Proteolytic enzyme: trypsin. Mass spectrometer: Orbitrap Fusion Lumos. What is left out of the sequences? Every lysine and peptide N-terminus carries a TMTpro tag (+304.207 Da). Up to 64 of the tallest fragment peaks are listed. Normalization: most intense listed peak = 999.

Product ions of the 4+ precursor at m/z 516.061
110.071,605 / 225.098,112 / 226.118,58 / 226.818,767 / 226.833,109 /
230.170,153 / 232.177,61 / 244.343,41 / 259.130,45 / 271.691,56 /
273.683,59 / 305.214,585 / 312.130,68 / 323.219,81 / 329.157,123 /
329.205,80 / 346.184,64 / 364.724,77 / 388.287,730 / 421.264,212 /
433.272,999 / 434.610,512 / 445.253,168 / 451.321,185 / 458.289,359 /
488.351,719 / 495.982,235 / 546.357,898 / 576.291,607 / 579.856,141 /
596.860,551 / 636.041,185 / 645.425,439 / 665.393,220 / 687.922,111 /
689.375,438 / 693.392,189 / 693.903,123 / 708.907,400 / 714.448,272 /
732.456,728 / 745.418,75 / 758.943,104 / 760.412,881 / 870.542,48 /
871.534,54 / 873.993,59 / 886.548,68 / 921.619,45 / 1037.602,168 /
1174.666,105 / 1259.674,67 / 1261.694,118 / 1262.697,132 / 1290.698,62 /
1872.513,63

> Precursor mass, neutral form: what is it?
By the relation M = (m/z − 1.00728) × 4, M is 2060.215 Da.

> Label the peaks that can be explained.
346.18 y3 | 445.25 y4 | 576.29 y5 | 689.38 y6 | 760.41 y7 | 596.86 y8++ | 665.39 y9++ | 708.91 y10++ | 433.27 b1 | 546.36 b2 | 645.43 b3 | 732.46 b4 | 434.61 b6+++ | 458.29 b7+++ | 495.98 b8+++ | 329.16 y3-NH3 | 714.45 b4-H2O | 225.10 int(SH) | 110.07 immonium H | 305.21 tag ion

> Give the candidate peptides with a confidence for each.
QLVSHKAIMVNGR
P(correct): 0.99